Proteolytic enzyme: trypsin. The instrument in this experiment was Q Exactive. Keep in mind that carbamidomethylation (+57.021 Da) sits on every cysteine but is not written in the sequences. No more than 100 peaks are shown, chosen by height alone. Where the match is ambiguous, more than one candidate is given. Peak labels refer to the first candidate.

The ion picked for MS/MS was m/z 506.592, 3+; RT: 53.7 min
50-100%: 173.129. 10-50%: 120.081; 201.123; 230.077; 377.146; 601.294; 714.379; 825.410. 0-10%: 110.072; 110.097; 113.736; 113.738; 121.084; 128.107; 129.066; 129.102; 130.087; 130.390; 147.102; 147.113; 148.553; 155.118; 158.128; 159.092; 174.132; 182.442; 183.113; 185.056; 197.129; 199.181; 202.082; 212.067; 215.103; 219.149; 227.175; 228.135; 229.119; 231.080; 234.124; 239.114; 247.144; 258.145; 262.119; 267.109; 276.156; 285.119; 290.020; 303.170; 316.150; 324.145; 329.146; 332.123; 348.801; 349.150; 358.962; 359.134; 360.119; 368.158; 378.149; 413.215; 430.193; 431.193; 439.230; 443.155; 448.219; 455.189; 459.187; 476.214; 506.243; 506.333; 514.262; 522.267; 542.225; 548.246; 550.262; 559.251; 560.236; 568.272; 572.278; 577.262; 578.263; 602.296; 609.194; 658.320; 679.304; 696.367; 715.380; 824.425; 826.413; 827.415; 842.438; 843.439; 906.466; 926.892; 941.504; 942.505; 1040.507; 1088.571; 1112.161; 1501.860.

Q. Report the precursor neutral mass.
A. 1516.754 Da, found by subtracting 1.00728 from the m/z and multiplying the difference by 3.

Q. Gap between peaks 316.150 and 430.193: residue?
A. The two peaks differ by 114.043; this matches asparagine (N), residue mass 114.043.

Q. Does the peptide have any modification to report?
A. No modification to report.

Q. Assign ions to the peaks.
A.
147.11	y1
276.16	y2
413.22	y3
514.26	y4
601.29	y5
714.38	y6
842.44	y7
941.50	y8
1088.57	y9
201.12	b2
316.15	b3
430.19	b4
577.26	b5
129.10	y1-18
130.09	y1-17
258.15	y2-18
696.37	y6-18
824.43	y7-18
825.41	y7-17
183.11	b2-18
559.25	b5-18
560.24	b5-17
658.32	b6-18
173.13	a2
202.08	internal DN-28
215.10	internal VD
219.15	internal FV-28
228.14	internal VQ
230.08	internal DN
234.12	internal NF-28
239.11	internal TH
247.14	internal FV
262.12	internal NF
267.11	internal HE
329.15	internal VDN
368.16	internal THE
377.15	internal DNF
439.23	internal LSTH
455.19	internal STHE
476.21	internal VDNF
110.07	immonium H
120.08	immonium F
121.08	immonium F isotope
174.13	a2 isotope
231.08	internal DN isotope
378.15	internal DNF isotope
578.26	b5 isotope
602.30	y5 isotope
715.38	y6 isotope
826.41	y7-17 isotope
827.42	y7-17 2nd isotope
843.44	y7 isotope
942.51	y8 isotope

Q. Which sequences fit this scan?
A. TVDNFVQLSTHEK [high]

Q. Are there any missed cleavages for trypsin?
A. No, none.

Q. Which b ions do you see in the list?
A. b2, b3, b4 and b5.

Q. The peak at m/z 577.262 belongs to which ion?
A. For m/z 577.262, the assignment is b5: the first 5 residues (TVDNF), charge 1+.